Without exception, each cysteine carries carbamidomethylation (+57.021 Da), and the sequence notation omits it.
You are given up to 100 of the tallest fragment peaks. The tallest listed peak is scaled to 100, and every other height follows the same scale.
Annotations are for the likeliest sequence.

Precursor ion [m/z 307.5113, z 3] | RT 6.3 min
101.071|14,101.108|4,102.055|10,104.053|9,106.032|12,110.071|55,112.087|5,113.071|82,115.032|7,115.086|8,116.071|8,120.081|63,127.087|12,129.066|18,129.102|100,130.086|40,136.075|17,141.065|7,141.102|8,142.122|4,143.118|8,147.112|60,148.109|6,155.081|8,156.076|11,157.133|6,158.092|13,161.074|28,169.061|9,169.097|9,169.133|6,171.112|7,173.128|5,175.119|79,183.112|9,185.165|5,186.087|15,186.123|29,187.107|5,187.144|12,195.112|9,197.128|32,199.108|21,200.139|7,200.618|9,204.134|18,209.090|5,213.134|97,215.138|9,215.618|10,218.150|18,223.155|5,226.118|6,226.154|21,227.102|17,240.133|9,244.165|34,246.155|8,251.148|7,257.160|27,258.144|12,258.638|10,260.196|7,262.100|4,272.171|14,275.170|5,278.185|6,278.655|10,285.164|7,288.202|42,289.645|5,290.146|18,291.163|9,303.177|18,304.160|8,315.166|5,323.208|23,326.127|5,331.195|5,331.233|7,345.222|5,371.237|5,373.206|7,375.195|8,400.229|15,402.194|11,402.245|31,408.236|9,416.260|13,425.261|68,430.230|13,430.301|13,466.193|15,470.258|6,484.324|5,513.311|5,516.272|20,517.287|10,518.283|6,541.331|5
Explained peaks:
* 129.102 = y1-H2O
* 147.112 = y1
* 130.086 = y1-NH3
* 402.245 = b4-H2O
* 186.123 = y2-H2O
* 323.208 = b3
* 226.154 = b2
* 204.134 = y2
* 430.230 = y4
* 102.055 = immonium E
* 215.618 = y4++
* 246.155 = b5++
* 187.107 = y2-NH3
* 315.166 = y3-H2O
* 101.108 = a1
Proposed peptide: KPPPAPEGK
Estimated confidence: 90%
Modified residues: none | Elemental formula: C42H69N11O12 | Theoretical neutral mass: 919.5127 Da | Matched intensity: 22% | Backbone bonds with an ion: 5 of 8 | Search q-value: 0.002 | Source protein: La-related protein 1 (LARP1, Q6PKG0) | Protein positions: 28-36 | Taxon: Homo sapiens | Measured neutral mass: 919.512 Da | Residues whose order the peaks leave open: K1-P2, P4-A5, P6-E7

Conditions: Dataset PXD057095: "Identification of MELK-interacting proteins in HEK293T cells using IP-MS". The sample under study is from Homo sapiens. Recorded for this sample: strain: HEK293T; material: cell lysate; extract: anti-FLAG immunoprecipitate, 3×FLAG peptide eluate; time: 48 h after transfection. Digestion: trypsin. Acquisition: HCD on Q Exactive HF.